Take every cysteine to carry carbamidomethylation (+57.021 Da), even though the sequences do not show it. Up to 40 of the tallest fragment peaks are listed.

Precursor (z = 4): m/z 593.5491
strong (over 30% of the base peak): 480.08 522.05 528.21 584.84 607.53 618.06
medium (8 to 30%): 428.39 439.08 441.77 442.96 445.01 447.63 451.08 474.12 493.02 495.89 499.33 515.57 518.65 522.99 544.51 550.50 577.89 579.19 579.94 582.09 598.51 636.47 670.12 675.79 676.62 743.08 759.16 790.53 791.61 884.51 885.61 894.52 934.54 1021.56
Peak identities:
b16³⁺	528.21
b12²⁺	607.53
b14³⁺	480.08
y7	790.53
b8²⁺	428.39
y9	934.54
b12-H2O²⁺	598.51
y10	1021.56
y15²⁺	759.16
y11²⁺	579.94
b10²⁺	515.57
b13²⁺	675.79
Candidate sequences:
- RAGRGEIDSSPSHSGSPVFTQAK: strong
Modifications: none; Calculated monoisotopic mass: 2370.1676 Da; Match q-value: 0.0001; From protein: Uncharacterized protein (Tb10.70.6600, Q38C96); Observed mass: 2370.167 Da

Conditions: Organism of origin: Trypanosoma brucei brucei TREU927. Conditions of this sample: strain: TREU927; material: affinity-purified mitoribosomal small subunit assembly intermediate. Proteins were subjected to digestion with trypsin. Mass spectrometer used: LTQ Orbitrap Elite. Low-resolution MS/MS; allow 0.5 m/z on fragment masses.